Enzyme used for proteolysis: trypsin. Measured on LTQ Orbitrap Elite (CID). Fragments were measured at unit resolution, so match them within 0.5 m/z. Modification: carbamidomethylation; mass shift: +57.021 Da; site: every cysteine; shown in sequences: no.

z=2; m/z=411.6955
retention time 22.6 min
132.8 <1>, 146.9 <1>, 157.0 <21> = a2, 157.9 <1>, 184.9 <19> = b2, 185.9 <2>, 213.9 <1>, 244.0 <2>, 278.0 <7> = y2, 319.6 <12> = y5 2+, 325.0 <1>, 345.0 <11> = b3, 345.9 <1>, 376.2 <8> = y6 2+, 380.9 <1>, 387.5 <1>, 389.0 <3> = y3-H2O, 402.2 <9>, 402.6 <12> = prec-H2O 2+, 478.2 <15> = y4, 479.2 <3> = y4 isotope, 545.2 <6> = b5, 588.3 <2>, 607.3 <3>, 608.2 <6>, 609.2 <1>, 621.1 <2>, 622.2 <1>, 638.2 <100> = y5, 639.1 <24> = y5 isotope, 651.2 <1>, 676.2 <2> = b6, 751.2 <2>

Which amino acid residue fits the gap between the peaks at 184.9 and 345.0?
With a residue mass of 160.0, cysteine (C) with carbamidomethylation matches the gap of 160.1.

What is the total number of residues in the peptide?
Peptide length = 7 residues.

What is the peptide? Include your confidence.
ALCAEMK (confidence 0.99)

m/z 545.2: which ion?
The peak at m/z 545.2 belongs to b5, i.e. the first 5 residues (ALCAE), charge 1+.

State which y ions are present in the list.
y2, y4, y5 and y6.